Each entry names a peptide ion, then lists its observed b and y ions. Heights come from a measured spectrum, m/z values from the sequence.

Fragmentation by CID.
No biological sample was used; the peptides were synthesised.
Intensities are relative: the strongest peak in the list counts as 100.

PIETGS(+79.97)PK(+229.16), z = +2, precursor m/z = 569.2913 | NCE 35
211.144|2 "b2"
340.187|5 "b3"
349.178|1 "y4^2+"
376.276|22 "y1"
399.702|2 "y5^2+"
441.234|5 "b4"
464.223|6 "y6^2+"
473.328|29 "y2"
498.256|3 "b5"
520.765|100 "y7^2+"
640.327|2 "y3"
665.254|2 "b6"
697.348|4 "y4"
762.307|1 "b7"
798.396|8 "y5"
927.439|1 "y6"

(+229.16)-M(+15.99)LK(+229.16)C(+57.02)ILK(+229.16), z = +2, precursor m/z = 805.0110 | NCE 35
376.276|100 "y1"
377.206|25 "b1"
489.360|59 "y2"
490.290|31 "b2"
504.293|1 "b4^2+"
560.835|21 "b5^2+"
602.444|24 "y3"
616.912|51 "y6^2+"
617.377|36 "b6^2+"
762.474|73 "y4"
847.548|27 "b3"
1007.578|10 "b4"
1119.732|30 "y5"
1120.662|48 "b5"
1232.817|46 "y6"
1233.746|85 "b6"

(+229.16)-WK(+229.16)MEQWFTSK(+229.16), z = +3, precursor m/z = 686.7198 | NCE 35
376.276|25 "y1"
387.257|10 "b2^2+"
416.250|5 "b1"
452.778|13 "b3^2+"
463.308|36 "y2"
513.284|1 "y6^2+"
517.299|77 "b4^2+"
564.355|71 "y3"
581.328|100 "b5^2+"
643.326|8 "y8^2+"
674.368|67 "b6^2+"
711.424|56 "y4"
747.902|72 "b7^2+"
773.507|3 "b2"
798.426|18 "b8^2+"
821.955|21 "y9^2+"
841.942|6 "b9^2+"
897.503|35 "y5"
904.548|3 "b3"
1025.562|13 "y6"
1033.590|7 "b4"
1154.604|4 "y7"
1161.649|8 "b5"
1285.645|1 "y8"
1347.728|2 "b6"
1595.844|1 "b8"

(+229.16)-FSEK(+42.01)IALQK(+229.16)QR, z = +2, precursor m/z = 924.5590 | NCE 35
303.178|4 "y2"
377.239|26 "b1"
464.271|19 "b2"
486.811|3 "y6^2+"
543.353|1 "y7^2+"
593.313|39 "b3"
594.845|7 "b8^2+"
628.406|24 "y8^2+"
660.435|24 "y3"
692.927|5 "y9^2+"
736.443|25 "y10^2+"
763.419|91 "b4"
773.474|21 "b9^2+"
788.494|43 "y4"
837.503|39 "b10^2+"
876.503|75 "b5"
901.578|49 "y5"
947.540|54 "b6"
972.615|100 "y6"
1060.624|33 "b7"
1085.699|53 "y7"
1188.683|19 "b8"
1255.805|49 "y8"
1384.847|17 "y9"
1471.879|52 "y10"
1545.940|6 "b9"
1673.999|28 "b10"

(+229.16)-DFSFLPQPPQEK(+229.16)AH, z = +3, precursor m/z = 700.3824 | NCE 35
345.197|4 "b1"
469.766|7 "y6^2+"
492.266|1 "b2"
518.293|100 "y7^2+"
579.298|4 "b3"
584.372|7 "y3"
630.849|33 "y9^2+"
687.391|8 "y10^2+"
713.414|2 "y4"
726.366|15 "b4"
760.925|3 "y11^2+"
839.450|57 "b5"
841.473|5 "y5"
877.975|4 "y13^2+"
936.503|4 "b6"
937.017|6 "b12^2+"
938.526|12 "y6"
972.535|20 "b13^2+"
1035.578|26 "y7"
1064.561|41 "b7"
1163.637|1 "y8"
1260.690|2 "y9"

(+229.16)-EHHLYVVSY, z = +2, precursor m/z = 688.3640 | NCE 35
269.113|3 "y2"
359.213|1 "b1"
368.182|2 "y3"
373.711|16 "b4^2+"
455.243|44 "b5^2+"
467.250|1 "y4"
496.272|6 "b2"
504.777|100 "b6^2+"
554.311|45 "b7^2+"
597.827|28 "b8^2+"
630.313|3 "y5"
633.331|7 "b3"
746.415|13 "b4"
880.456|2 "y7"
909.478|9 "b5"
1008.546|8 "b6"
1107.615|1 "b7"

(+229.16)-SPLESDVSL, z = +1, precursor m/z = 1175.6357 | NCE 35
527.339|6 "b3"
656.382|20 "b4"
743.414|6 "b5"
858.441|100 "b6"
859.441|17 "y8"
957.509|54 "b7"
1044.541|33 "b8"

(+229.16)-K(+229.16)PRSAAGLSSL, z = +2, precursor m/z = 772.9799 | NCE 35
306.166|1 "y3"
431.243|1 "y9^2+"
499.829|10 "b5^2+"
535.348|13 "b6^2+"
547.309|2 "y6"
563.858|16 "b7^2+"
587.428|77 "b1"
620.401|45 "b8^2+"
663.917|54 "b9^2+"
684.481|9 "b2"
705.378|2 "y8"
707.433|71 "b10^2+"
840.582|4 "b3"
861.479|2 "y9"
927.614|2 "b4"
958.532|100 "y10"
998.651|2 "b5"
1069.688|3 "b6"
1126.710|3 "b7"
1239.794|5 "b8"
1326.826|2 "b9"

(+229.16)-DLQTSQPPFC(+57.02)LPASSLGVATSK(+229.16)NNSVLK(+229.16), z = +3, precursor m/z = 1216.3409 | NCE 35
376.276|2 "y1"
458.281|2 "b2"
489.360|2 "y2"
586.340|5 "b3"
588.428|1 "y3"
630.906|1 "y7^2+"
674.422|1 "y8^2+"
675.460|2 "y4"
687.387|4 "b4"
724.945|1 "y9^2+"
760.464|3 "y10^2+"
774.419|5 "b5"
789.503|1 "y5"
809.998|2 "y11^2+"
838.509|3 "y12^2+"
895.051|1 "y13^2+"
902.478|31 "b6"
903.546|9 "y6"
938.567|2 "y14^2+"
982.083|2 "y15^2+"
999.531|2 "b7"
1017.602|2 "y16^2+"
1066.128|15 "y17^2+"
1096.584|1 "b8"
1122.670|5 "y18^2+"
1202.685|2 "y19^2+"
1243.652|1 "b9"
1260.804|2 "y7"
1276.220|2 "y20^2+"
1324.746|4 "y21^2+"
1347.836|3 "y8"
1373.272|100 "y22^2+"
1403.683|3 "b10"
1429.760|4 "b23^2+"
1437.302|2 "y23^2+"
1448.884|4 "y9"
1480.818|7 "y24^2+"
1486.781|2 "b24^2+"
1516.767|8 "b11"
1519.921|6 "y10"
1530.297|2 "b25^2+"
1531.341|7 "y25^2+"
1579.831|3 "b26^2+"
1595.371|3 "y26^2+"
1636.374|8 "b27^2+"
1651.913|4 "y27^2+"
1676.011|4 "y12"
1684.857|2 "b13"
1789.095|1 "y13"

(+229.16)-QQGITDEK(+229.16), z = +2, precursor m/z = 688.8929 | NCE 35
358.229|14 "b1"
376.276|24 "y1"
417.742|2 "y5^2+"
446.253|2 "y6^2+"
486.287|11 "b2"
505.318|77 "y2"
510.282|1 "y7^2+"
543.309|10 "b3"
620.345|16 "y3"
656.393|100 "b4"
721.393|19 "y4"
757.441|7 "b5"
834.477|6 "y5"
872.468|87 "b6"
891.498|20 "y6"
1001.510|15 "b7"
1019.557|14 "y7"

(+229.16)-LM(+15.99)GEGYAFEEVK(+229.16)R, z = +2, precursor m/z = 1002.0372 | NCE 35
343.254|22 "b1"
490.290|13 "b2"
532.377|18 "y2"
547.311|5 "b3"
554.322|2 "y7^2+"
631.445|51 "y3"
635.853|7 "y8^2+"
664.364|38 "y9^2+"
676.354|35 "b4"
728.885|4 "y10^2+"
733.375|9 "b5"
757.396|22 "y11^2+"
760.488|80 "y4"
830.914|9 "y12^2+"
889.530|31 "y5"
896.439|18 "b6"
914.981|36 "b12^2+"
967.476|13 "b7"
1036.599|29 "y6"
1107.636|41 "y7"
1114.544|7 "b8"
1243.587|26 "b9"
1270.699|18 "y8"
1327.721|100 "y9"
1372.629|22 "b10"
1456.763|4 "y10"
1471.698|8 "b11"
1513.785|31 "y11"
1660.820|16 "y12"
1828.956|14 "b12"

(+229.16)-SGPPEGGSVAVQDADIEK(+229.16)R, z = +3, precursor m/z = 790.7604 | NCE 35
266.692|15 "y2^2+"
317.202|4 "b1"
374.224|5 "b2"
387.755|30 "y4^2+"
445.269|2 "y5^2+"
471.276|2 "b3"
480.787|33 "y6^2+"
532.377|4 "y2"
538.301|2 "y7^2+"
602.330|3 "y8^2+"
651.864|4 "y9^2+"
661.419|4 "y3"
687.383|7 "y10^2+"
697.372|11 "b5"
736.917|100 "y11^2+"
754.393|12 "b6"
774.503|7 "y4"
780.433|3 "y12^2+"
808.944|2 "y13^2+"
811.415|3 "b7"
837.455|19 "y14^2+"
889.530|2 "y5"
898.447|6 "b8"
901.976|2 "y15^2+"
950.502|10 "y16^2+"
960.568|7 "y6"
997.515|5 "b9"
999.029|21 "y17^2+"
1027.539|18 "y18^2+"
1068.552|7 "b10"
1075.594|7 "y7"
1098.581|12 "b18^2+"
1167.621|7 "b11"
1203.653|6 "y8"
1295.679|2 "b12"
1302.721|3 "y9"
1373.759|3 "y10"
1410.706|14 "b13"
1596.770|8 "b15"
1838.897|3 "b17"

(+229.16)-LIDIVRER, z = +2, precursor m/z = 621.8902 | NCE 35
175.119|5 "y1"
304.162|2 "y2"
336.711|1 "y5^2+"
343.254|48 "b1"
394.225|2 "y6^2+"
450.767|2 "y7^2+"
456.338|11 "b2"
460.263|2 "y3"
470.313|10 "b6^2+"
534.834|47 "b7^2+"
559.331|6 "y4"
571.365|100 "b3"
672.415|46 "y5"
684.449|7 "b4"
783.518|6 "b5"
787.442|9 "y6"
900.526|56 "y7"
939.619|7 "b6"
1068.661|67 "b7"

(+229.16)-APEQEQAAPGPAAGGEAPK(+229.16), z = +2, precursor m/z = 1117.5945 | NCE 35
376.276|3 "y1"
473.328|22 "y2"
527.303|4 "b3"
544.366|10 "y3"
655.361|4 "b4"
673.408|2 "y4"
730.430|3 "y5"
784.404|8 "b5"
787.451|10 "y6"
858.488|7 "y7"
912.462|9 "b6"
929.525|8 "y8"
967.495|9 "y18^2+"
983.500|27 "b7"
1026.578|12 "y9"
1054.537|79 "b8"
1083.600|5 "y10"
1151.589|1 "b9"
1180.652|100 "y11"
1208.611|5 "b10"
1251.689|18 "y12"
1305.664|6 "b11"
1322.727|7 "y13"
1376.701|5 "b12"
1447.738|5 "b13"
1450.785|4 "y14"
1504.759|2 "b14"
1561.781|2 "b15"
1579.828|2 "y15"
1690.823|11 "b16"
1707.886|2 "y16"
1761.860|12 "b17"
1933.982|6 "y18"